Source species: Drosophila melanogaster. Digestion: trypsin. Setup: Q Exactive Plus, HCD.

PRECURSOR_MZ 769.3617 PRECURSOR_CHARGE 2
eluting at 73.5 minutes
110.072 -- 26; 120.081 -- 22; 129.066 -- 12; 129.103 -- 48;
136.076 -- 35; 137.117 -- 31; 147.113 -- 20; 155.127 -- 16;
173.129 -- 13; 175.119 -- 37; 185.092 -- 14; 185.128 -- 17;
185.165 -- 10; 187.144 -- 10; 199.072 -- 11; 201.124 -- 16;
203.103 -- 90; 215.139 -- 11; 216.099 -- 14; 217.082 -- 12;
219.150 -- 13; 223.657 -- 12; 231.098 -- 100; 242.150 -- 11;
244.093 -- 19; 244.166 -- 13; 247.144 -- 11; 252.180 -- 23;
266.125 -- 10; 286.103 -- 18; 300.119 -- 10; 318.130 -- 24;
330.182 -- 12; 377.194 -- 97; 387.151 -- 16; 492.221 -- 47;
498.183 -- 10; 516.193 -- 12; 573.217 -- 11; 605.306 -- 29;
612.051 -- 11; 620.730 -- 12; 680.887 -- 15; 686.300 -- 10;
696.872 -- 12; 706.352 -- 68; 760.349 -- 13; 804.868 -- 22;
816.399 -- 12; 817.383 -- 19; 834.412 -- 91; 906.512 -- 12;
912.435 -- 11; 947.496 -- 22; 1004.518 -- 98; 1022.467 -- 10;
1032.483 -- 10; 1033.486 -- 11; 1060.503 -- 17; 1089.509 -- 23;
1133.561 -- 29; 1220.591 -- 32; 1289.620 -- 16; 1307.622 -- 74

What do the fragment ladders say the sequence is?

The precursor has m/z 769.3617 and charge 2+, which gives a neutral mass of 1536.709 Da.

y series, C-terminal end first, starting from the mass of water plus a proton (19.018):
y1 175.119: +156.101 = R
y(n) 377.194: +202.075 = tentatively A + M, or D + S, order unknown
y(n) 492.221: +115.027 = D
y(n) 605.306: +113.085 = L/I
y(n) 706.352: +101.046 = T
y(n) 834.412: +128.060 = Q
y(n) 947.496: +113.084 = L/I
y(n) 1004.518: +57.022 = G
y(n) 1133.561: +129.043 = E
y(n) 1220.591: +87.030 = S
y(n) 1307.622: +87.031 = S
What is left from the last y ion to MH+: 230.09 = tentatively E + T, or M + V, order unknown

b series read N-terminus first; origin at a proton (1.007):
b2 231.098: +230.091 = tentatively E + T, or M + V, order unknown
b3 318.130: +87.032 = S

What the steps support is <gap 230.091>SSEGLQTLD<gap 202.075>R; they leave the rest open. Any L could be I.

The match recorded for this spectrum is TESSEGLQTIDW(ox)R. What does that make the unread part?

230.091 = TE (calculated 230.090)
202.075 = W(ox) (calculated 202.074)
Total: 1536.706 Da calculated, 1536.709 Da from the precursor.

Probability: 90%
Peaks accounted for: 175.119 = y1; 187.144 = TI-CO internal; 199.072 = ES-H2O internal; 203.103 = a2; 215.139 = TI internal; 217.082 = ES internal; 231.098 = b2; 242.150 = LQ internal; 300.119 = b3-H2O; 318.130 = b3; 377.194 = y2; 387.151 = b4-H2O; 492.221 = y3; 516.193 = b5-H2O; 573.217 = b6-H2O; 605.306 = y4; 686.300 = b7-H2O; 706.352 = y5; 760.349 = precursor-H2O^2+; 816.399 = y6-H2O; 817.383 = y6-NH3; 834.412 = y6; 947.496 = y7; 1004.518 = y8; 1133.561 = y9; 1220.591 = y10; 1289.620 = y11-H2O; 1307.622 = y11